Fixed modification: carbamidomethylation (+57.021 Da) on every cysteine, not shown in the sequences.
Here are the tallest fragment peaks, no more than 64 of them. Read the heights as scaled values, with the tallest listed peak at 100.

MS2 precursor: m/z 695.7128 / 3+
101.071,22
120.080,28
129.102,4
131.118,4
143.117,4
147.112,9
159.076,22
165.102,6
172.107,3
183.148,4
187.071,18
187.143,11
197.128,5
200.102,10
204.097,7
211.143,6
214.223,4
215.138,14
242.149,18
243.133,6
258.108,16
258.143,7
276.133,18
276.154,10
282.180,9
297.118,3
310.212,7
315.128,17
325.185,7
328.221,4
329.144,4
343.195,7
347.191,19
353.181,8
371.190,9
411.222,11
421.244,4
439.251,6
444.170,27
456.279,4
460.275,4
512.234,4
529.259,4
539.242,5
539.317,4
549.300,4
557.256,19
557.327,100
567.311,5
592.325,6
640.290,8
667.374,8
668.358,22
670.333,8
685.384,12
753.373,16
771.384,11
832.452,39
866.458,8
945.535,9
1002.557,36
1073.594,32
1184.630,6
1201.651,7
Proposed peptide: DAQELLTLQAGLFQPLAEK 0.99
Modified residues: none; Chemical formula: C94H153N23O30; Calculated monoisotopic mass: 2084.1154 Da; Intensity explained: 92%; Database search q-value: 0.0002; Measured neutral mass: 2084.117 Da
Assignments:
101.071,22 = Q immonium
120.080,28 = F immonium
129.102,4 = y1-H2O
131.118,4 = unassigned
143.117,4 = unassigned
147.112,9 = y1
159.076,22 = a2
165.102,6 = unassigned
172.107,3 = int(AQ-CO)
183.148,4 = int(PL-CO)
187.071,18 = b2
187.143,11 = int(LT-CO)
197.128,5 = int(LT-H2O)
200.102,10 = int(AQ)
204.097,7 = unassigned
211.143,6 = int(PL)
214.223,4 = unassigned
215.138,14 = int(LT)
242.149,18 = int(LQ)
243.133,6 = int(EL)
258.108,16 = int(QE)
258.143,7 = y2-H2O
276.133,18 = int(FQ)
276.154,10 = y2
282.180,9 = int(PLA)
297.118,3 = b3-H2O
310.212,7 = int(LLT-H2O)
315.128,17 = b3
325.185,7 = unassigned
328.221,4 = int(LLT)
329.144,4 = int(AQE)
343.195,7 = y6²⁺
347.191,19 = y3
353.181,8 = int(QEL-H2O)
371.190,9 = int(QEL)
411.222,11 = int(PLAE)
421.244,4 = unassigned
439.251,6 = unassigned
444.170,27 = b4
456.279,4 = int(LTLQ)
460.275,4 = y4
512.234,4 = unassigned
529.259,4 = a5
539.242,5 = b5-H2O
539.317,4 = y5-H2O
549.300,4 = unassigned
557.256,19 = b5
557.327,100 = y5
567.311,5 = unassigned
592.325,6 = y11-H2O²⁺
640.290,8 = unassigned
667.374,8 = y6-H2O
668.358,22 = y6-NH3
670.333,8 = b6
685.384,12 = y6
753.373,16 = b7-H2O
771.384,11 = b7
832.452,39 = y7
866.458,8 = b8-H2O
945.535,9 = y8
1002.557,36 = y9
1073.594,32 = y10
1184.630,6 = y11-NH3
1201.651,7 = y11

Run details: Digestion was done with trypsin. The spectra were recorded on Q Exactive HF.